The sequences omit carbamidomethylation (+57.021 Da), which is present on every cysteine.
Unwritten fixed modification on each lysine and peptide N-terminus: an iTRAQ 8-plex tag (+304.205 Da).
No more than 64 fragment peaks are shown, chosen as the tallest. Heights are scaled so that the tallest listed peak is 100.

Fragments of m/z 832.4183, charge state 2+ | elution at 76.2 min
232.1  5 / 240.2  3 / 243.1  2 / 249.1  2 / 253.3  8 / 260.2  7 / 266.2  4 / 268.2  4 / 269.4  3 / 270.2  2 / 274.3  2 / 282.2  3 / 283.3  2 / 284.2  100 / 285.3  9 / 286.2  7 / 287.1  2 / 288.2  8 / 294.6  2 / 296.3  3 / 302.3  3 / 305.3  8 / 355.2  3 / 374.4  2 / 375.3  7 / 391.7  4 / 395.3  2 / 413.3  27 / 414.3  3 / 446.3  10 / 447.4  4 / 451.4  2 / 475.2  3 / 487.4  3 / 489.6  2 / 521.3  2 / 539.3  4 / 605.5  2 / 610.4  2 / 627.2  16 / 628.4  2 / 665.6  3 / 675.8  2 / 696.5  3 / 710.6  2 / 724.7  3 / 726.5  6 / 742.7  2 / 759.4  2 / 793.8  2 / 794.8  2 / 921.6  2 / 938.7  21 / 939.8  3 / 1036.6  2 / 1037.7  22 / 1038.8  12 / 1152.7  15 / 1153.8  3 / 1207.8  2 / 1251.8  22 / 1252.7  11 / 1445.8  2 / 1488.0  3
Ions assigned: 253.3 = y2 +AY | 413.3 = y3 +C | 627.2 = y5 +DV | 726.5 = y6 +V | 539.3 = b2 +SF | 610.4 = b3 +A | 938.7 = b6 +NTL | 1037.7 = b7 +V | 1152.7 = b8 +D | 1251.8 = b9 +V | 395.3 = y3-18 | 921.6 = b6-17 | 696.5 = a4 | 414.3 = y3 isotope | 939.8 = b6 isotope | 1038.8 = b7 isotope | 1153.8 = b8 isotope | 1252.7 = b9 isotope
Match: SFANTLVDVCAY
Match probability: 99%
Not ruled out: nothing close
PTMs: only the fixed ones; Intensity explained: 42%; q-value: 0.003; Observed mass: 1662.822 Da; Specificity: one end was not made by the enzyme; Order not shown by the fragments: S1-F2, N4-L6, A11-Y12

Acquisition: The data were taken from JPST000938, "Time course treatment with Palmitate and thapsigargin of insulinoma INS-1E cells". Source species: Rattus rattus. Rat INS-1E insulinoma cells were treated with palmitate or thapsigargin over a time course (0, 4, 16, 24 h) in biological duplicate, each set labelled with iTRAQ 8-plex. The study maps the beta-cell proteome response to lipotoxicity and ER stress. Sample details: material: INS-1E insulinoma cells; strain: INS-1E. Peptides were produced with trypsin as the protease. The fragmentation method was CID, and the measurements were made on LTQ Orbitrap Velos. Fragment tolerance: 0.5 m/z.